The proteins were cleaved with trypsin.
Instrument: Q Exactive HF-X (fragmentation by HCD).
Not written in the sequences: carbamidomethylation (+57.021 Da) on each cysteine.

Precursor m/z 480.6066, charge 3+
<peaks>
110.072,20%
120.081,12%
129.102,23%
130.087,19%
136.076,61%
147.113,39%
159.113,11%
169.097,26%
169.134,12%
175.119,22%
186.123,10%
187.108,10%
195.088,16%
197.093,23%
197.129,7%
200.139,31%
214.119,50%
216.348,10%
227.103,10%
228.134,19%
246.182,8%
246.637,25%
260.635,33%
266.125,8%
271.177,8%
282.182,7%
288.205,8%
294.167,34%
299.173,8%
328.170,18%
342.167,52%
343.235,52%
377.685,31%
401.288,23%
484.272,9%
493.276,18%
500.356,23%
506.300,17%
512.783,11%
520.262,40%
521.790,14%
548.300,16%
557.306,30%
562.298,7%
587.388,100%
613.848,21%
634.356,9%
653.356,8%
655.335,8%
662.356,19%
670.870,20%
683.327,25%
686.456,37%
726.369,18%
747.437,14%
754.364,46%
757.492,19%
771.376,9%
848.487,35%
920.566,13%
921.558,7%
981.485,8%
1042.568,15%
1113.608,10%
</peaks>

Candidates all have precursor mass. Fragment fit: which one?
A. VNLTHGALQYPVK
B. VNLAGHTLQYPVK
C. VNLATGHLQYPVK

The answer is B.

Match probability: 0.99
Identified fragments: {"110.072": "immonium H", "129.102": "y_1-H2O+", "130.087": "y_1-NH3+", "136.076": "immonium Y", "147.113": "y_1+", "186.123": "a_2+", "197.093": "b_2-NH3+", "214.119": "b_2+", "246.182": "y_2+", "266.125": "internal AGH", "299.173": "internal NLA", "343.235": "y_3+", "484.272": "y_8-H2O++", "493.276": "y_8++", "506.300": "y_4+", "512.783": "y_9-H2O++", "521.790": "y_9++", "548.300": "y_10-H2O++", "557.306": "y_10++", "613.848": "y_11++", "634.356": "y_5+", "662.356": "y_12-NH3++", "670.870": "y_12++", "747.437": "y_6+", "848.487": "y_7+", "1042.568": "y_9+", "1113.608": "y_10+"}
Likely also present: RHPEYAVSVLLR/3 at m/z 480.61, with y_1+ 175.119, y_2+ 288.205, b_2+ 294.167, y_3+ 401.288, y_4+ 500.356, b_4+ 520.262, y_5+ 587.388, b_5+ 683.327, y_6+ 686.456, b_6+ 754.364, y_7+ 757.492